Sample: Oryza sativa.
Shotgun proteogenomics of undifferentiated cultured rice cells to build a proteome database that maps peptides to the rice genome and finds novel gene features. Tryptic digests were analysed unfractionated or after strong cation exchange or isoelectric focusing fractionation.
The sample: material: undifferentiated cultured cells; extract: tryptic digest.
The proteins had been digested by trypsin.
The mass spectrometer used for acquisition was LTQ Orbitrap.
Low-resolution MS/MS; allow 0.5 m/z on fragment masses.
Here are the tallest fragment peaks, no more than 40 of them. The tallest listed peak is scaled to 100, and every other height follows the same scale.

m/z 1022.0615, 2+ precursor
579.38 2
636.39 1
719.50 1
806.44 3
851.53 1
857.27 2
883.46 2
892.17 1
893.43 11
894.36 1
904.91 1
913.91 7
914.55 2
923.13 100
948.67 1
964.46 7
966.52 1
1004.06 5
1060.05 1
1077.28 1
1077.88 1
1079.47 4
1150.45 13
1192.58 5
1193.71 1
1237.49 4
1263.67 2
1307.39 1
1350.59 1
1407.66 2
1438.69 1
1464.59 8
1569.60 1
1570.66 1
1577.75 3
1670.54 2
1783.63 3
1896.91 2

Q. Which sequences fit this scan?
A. VVPGLLGGSADLASSNMTLLK 99%

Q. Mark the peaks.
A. {"806.44": "y7", "893.43": "y8", "964.46": "y9", "1192.58": "y11", "1263.67": "y12", "1464.59": "y15", "1577.75": "y16", "923.13": "y19++", "579.38": "b6", "851.53": "b10", "966.52": "b11", "1079.47": "b12", "1150.45": "b13", "1237.49": "b14", "1438.69": "b16", "1670.54": "b18", "1783.63": "b19", "1896.91": "b20", "913.91": "y19-H2O++", "894.36": "y8 13C", "1193.71": "y11 13C"}

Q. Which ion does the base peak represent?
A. m/z 923.13, ion y19++, the last 19 residues (PGLLGGSADLASSNMTLLK), charge 2+.

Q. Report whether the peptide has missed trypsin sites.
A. It has none.

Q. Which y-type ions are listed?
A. y7, y8, y9, y11, y12, y15, y16 and y19.

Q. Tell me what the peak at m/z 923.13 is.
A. m/z 923.13 is y19++: the last 19 residues (PGLLGGSADLASSNMTLLK), charge 2+.